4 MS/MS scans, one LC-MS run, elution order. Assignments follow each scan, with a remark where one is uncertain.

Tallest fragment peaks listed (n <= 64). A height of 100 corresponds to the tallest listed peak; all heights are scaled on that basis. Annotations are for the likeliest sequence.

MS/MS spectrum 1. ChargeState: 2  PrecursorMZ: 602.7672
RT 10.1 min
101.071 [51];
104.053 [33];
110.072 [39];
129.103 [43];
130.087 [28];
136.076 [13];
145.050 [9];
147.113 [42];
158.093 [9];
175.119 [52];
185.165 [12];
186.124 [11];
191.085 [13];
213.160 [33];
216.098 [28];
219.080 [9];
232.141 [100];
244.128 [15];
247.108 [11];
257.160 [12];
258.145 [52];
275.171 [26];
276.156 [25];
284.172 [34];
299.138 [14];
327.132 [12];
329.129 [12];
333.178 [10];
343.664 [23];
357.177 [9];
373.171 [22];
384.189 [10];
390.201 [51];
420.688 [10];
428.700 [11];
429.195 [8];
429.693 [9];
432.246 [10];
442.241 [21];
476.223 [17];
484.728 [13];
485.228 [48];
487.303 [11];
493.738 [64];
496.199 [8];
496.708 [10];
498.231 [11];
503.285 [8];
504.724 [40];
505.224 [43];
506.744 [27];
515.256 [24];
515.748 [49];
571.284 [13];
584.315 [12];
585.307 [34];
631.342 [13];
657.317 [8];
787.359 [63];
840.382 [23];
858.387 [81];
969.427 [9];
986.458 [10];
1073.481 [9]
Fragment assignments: y8 = 858.387, y7 = 787.359, immonium Q = 101.071, y1-18 = 129.103, y1 = 147.113, immonium H = 110.072, y2 = 284.172, immonium M = 104.053, y1-17 = 130.087, y8-18 = 840.382, y4 = 442.241, y9-18^2 = 484.728, a2 = 191.085, y5 = 571.284, b3-18 = 329.129, y9 = 986.458, y10 = 1073.481, y9-17 = 969.427, b2 = 219.080
Candidate sequences: {"MSQASEESAHK": "99%"}
Protein match: Zinc finger and BTB domain-containing protein 21 (ZBTB21, Q9ULJ3)

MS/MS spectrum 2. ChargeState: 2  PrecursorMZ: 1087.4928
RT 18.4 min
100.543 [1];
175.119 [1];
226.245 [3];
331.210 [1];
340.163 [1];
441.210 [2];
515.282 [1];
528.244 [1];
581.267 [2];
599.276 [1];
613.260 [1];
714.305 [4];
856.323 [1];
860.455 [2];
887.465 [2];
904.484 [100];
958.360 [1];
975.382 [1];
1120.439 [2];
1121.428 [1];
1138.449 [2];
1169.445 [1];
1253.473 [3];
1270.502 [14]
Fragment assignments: b7 = 714.305, b10 = 1138.449, b10-18 = 1120.439, b4 = 441.210, b6-18 = 581.267, internal-PQNSAD = 613.260, b9 = 975.382, b5 = 528.244, internal-PQN = 340.163, b6 = 599.276, b10-17 = 1121.428, b9-17 = 958.360, b8-18 = 856.323
Candidate sequences: {"TPQNSADC(cam)TYNLSSTLTLTS": "90%"}

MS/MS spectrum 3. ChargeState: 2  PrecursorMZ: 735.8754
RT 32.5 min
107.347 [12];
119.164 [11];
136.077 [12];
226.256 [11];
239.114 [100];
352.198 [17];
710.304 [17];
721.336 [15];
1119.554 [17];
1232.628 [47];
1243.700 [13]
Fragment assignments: b2 = 239.114, y11 = 1232.628, b3 = 352.198, y10 = 1119.554
Candidate sequences: {"THITEGIQEDSLK": "60%", "other": "40%"}

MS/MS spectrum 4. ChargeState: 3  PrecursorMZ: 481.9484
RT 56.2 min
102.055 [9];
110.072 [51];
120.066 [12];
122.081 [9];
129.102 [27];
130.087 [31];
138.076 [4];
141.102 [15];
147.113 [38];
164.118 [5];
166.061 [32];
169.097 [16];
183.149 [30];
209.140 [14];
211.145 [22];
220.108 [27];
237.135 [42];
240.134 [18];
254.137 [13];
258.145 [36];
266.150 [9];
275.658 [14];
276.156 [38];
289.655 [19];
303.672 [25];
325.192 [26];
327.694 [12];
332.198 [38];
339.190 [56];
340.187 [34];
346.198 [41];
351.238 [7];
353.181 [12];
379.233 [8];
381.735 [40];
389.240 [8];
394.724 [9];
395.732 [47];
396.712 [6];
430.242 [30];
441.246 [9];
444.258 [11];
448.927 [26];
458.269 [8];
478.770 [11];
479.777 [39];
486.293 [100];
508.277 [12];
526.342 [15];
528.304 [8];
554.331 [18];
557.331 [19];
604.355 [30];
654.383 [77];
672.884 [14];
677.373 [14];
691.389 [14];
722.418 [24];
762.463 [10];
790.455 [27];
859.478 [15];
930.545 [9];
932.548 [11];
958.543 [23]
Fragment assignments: none made
Candidate sequences: unknown

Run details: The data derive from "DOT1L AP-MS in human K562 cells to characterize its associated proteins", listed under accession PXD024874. Sampled organism(s): Homo sapiens. The study characterises proteins associated with the histone methyltransferase DOT1L in the human leukemia cell line K562. Nuclear extracts were immunoprecipitated with a DOT1L antibody or control IgG, and the co-precipitated proteins were identified by mass spectrometry. Large-scale co-immunoprecipitation from K562 nuclear extract with DOT1L or IgG antibody; proteins analysed by LC-MS/MS on a Q Exactive. Experimental condition: strain: K562; material: nuclear extract; extract: co-immunoprecipitation. Enzyme: trypsin. MS instrument: Q Exactive.